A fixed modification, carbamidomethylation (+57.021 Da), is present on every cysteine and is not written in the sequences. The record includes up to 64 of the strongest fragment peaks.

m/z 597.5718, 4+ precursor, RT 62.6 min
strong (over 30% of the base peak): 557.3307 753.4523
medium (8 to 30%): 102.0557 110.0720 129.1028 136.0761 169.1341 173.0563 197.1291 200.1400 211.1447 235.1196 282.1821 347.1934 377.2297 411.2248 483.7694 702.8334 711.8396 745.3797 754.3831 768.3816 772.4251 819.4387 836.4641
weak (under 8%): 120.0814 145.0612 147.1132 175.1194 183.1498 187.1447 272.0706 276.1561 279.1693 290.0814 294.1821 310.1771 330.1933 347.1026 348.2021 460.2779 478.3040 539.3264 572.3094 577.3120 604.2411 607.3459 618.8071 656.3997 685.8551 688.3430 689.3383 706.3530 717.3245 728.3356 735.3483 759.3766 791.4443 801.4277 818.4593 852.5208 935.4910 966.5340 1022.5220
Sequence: HPLTQELKECEGIVPVPLAEK
ID confidence: 99%
Modified residues: only the fixed ones
Precursor error: +0.6 ppm
Share of listed intensity explained: 75%
Cleavages seen: 15 of 20
Observed mass: 2386.258 Da
Residues the ladder does not order: H1-P2, T4-Q5, K8-C10, E11-G12
Assignments:
m/z 102.0557: E immonium
m/z 110.0720: H immonium
m/z 129.1028: y1-H2O
m/z 147.1132: y1
m/z 169.1341: int VP-CO
m/z 183.1498: int PL-CO
m/z 197.1291: int VP
m/z 211.1447: int PL
m/z 235.1196: b2
m/z 272.0706: int EC-H2O
m/z 276.1561: y2
m/z 279.1693: y5^2
m/z 282.1821: int PLA
m/z 290.0814: int EC
m/z 294.1821: int PVP
m/z 330.1933: b3-H2O
m/z 347.1026: int CEG
m/z 347.1934: y3
m/z 348.2021: b3
m/z 377.2297: y7^2
m/z 411.2248: int PLAE
m/z 460.2779: y4
m/z 478.3040: int PVPLA
m/z 557.3307: y5
m/z 577.3120: b5
m/z 607.3459: int PVPLAE
m/z 618.8071: b10^2
m/z 656.3997: y6
m/z 688.3430: b6-H2O
m/z 702.8334: b12-H2O^2
m/z 706.3530: b6
m/z 711.8396: b12^2
m/z 753.4523: y7
m/z 759.3766: b13-H2O^2
m/z 768.3816: b13^2
m/z 791.4443: a7
m/z 801.4277: b7-H2O
m/z 819.4387: b7
m/z 852.5208: y8

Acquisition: Taxon: Homo sapiens. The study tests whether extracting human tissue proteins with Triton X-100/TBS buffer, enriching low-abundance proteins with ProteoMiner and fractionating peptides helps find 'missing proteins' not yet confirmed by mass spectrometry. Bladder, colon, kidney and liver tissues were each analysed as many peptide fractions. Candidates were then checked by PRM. The proteins underwent trypsin digestion. Tandem mass spectra were obtained by HCD.